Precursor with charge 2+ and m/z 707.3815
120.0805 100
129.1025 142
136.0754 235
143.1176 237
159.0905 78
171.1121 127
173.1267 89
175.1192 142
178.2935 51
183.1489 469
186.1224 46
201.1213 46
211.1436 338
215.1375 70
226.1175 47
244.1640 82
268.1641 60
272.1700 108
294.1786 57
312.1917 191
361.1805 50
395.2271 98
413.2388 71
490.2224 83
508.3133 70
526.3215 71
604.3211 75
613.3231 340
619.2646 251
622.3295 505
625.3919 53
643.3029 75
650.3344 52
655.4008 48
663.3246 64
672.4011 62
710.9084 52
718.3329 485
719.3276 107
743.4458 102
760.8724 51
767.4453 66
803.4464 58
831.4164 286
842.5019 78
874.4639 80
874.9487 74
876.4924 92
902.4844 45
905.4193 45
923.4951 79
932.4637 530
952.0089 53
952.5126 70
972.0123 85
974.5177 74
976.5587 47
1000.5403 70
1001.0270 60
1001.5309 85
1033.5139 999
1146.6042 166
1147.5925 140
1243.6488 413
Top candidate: AVPLTTLVEEADR
Confidence: firm, 99%
Alternatives: nothing close
Modifications: none | Molecular formula: C61H104N16O22 | Precursor mass error: -1.9 ppm | Intensity explained: 65% | Bond coverage: 10 of 12
Fragment annotation:
- y9, 1033.5139
- y8, 932.4637
- y11²⁺, 622.3295
- y6, 718.3329
- int. PL-CO, 183.1489
- y11, 1243.6488
- y11-H2O²⁺, 613.3231
- int. PL, 211.1436
- y7, 831.4164
- y5, 619.2646
- a2, 143.1176
- int. PLT, 312.1917
- y10, 1146.6042
- y1, 175.1192
- b2, 171.1121
- y4, 490.2224
- int. PLTT, 413.2388
- int. PLTTL, 526.3215
- int. LT, 215.1375
- b3, 268.1641
- int. PLT-H2O, 294.1786
- int. PLTTLV, 625.3919
- y3, 361.1805

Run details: Digestion enzyme: trypsin. The spectra come from LTQ Orbitrap Elite, and fragmentation was by HCD.